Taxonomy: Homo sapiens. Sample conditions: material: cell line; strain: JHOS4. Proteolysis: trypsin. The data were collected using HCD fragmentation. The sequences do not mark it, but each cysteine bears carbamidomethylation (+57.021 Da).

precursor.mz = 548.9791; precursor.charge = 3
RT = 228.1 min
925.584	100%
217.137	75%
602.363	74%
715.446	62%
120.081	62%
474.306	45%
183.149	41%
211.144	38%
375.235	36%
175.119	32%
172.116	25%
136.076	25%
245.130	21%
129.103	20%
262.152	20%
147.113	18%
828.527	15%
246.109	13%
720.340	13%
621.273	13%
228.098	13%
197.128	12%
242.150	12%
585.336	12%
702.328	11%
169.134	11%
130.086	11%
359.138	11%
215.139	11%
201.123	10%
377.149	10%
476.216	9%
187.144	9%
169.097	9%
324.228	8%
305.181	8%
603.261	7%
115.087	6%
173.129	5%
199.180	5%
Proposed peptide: MITGSMVPLLQVISR
P(correct): 99%
PTMs: none | Calculated monoisotopic mass: 1643.9103 Da | Protein: Ubiquitin-protein ligase E3C (UBE3C, Q15386) | Position in protein: 470-484 | Measured neutral mass: 1643.915 Da | Order not fixed by the main ion series: M1-I2, T3-M6
Peaks accounted for:
925.584	100% = y8
217.137	75% = a2
602.363	74% = y5
715.446	62% = y6
120.081	62% = n/a
474.306	45% = y4
183.149	41% = internal PL-28
211.144	38% = internal PL
375.235	36% = y3
175.119	32% = y1
172.116	25% = n/a
136.076	25% = n/a
245.130	21% = b2
129.103	20% = n/a
262.152	20% = y2
147.113	18% = n/a
828.527	15% = y7
246.109	13% = internal TGS
720.340	13% = b7
621.273	13% = b6
228.098	13% = internal TGS-18
197.128	12% = internal VP
242.150	12% = internal LQ
585.336	12% = y5-17
702.328	11% = b7-18
169.134	11% = internal VP-28
130.086	11% = n/a
359.138	11% = n/a
215.139	11% = internal IT
201.123	10% = internal IS
377.149	10% = internal TGSM
476.216	9% = n/a
187.144	9% = internal IT-28
169.097	9% = n/a
324.228	8% = internal PLL
305.181	8% = n/a
603.261	7% = b6-18
115.087	6% = n/a
173.129	5% = internal IS-28
199.180	5% = n/a